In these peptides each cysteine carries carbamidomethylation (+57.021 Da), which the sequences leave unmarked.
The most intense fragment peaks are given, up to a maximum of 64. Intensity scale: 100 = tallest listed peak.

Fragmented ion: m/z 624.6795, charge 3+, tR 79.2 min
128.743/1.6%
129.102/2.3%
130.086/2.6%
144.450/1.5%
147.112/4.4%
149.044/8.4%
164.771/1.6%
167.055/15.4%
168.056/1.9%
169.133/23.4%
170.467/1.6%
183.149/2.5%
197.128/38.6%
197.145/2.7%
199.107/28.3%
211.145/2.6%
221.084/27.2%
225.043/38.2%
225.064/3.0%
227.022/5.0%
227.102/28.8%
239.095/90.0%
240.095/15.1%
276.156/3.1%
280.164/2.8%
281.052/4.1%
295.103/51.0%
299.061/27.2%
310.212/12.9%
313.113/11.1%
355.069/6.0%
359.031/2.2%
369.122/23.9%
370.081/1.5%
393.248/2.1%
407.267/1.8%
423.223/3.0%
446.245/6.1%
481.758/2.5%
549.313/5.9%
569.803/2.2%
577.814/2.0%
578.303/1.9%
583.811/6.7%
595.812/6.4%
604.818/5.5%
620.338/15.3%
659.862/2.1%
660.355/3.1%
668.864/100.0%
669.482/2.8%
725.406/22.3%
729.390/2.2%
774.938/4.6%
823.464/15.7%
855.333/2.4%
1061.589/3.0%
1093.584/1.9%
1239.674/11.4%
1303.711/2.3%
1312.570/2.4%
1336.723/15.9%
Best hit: PEPVLPPVSARPEQVEK (secure)
Modifications: none
Theoretical neutral mass: 1871.0153 Da
Precursor error: +0.8 ppm
Explained intensity: 38%
Neutral mass: 1871.017 Da
Termini: one end was not made by the enzyme
Residues whose order the peaks leave open: P1-E2, P7-V15
Assignments: 129.102 (y(1)-18) | 130.086 (y(1)-17) | 147.112 (y(1)) | 199.107 (a(2)) | 227.102 (b(2)) | 276.156 (y(2)) | 310.212 (int. PVL) | 407.267 (int. PVLP) | 423.223 (b(4)) | 549.313 (y(15)^3) | 620.338 (y(11)^2) | 659.862 (y(12)-18^2) | 660.355 (y(12)-17^2) | 668.864 (y(12)^2) | 725.406 (y(13)^2) | 774.938 (y(14)^2) | 823.464 (y(15)^2) | 1239.674 (y(11)) | 1336.723 (y(12))

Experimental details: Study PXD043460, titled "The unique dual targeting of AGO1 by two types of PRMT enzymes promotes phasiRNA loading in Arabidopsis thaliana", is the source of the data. This sample is of Arabidopsis thaliana origin. Sample details: extract: in-gel trypsin digest. The digesting enzyme was trypsin. Analysis was carried out on Q Exactive.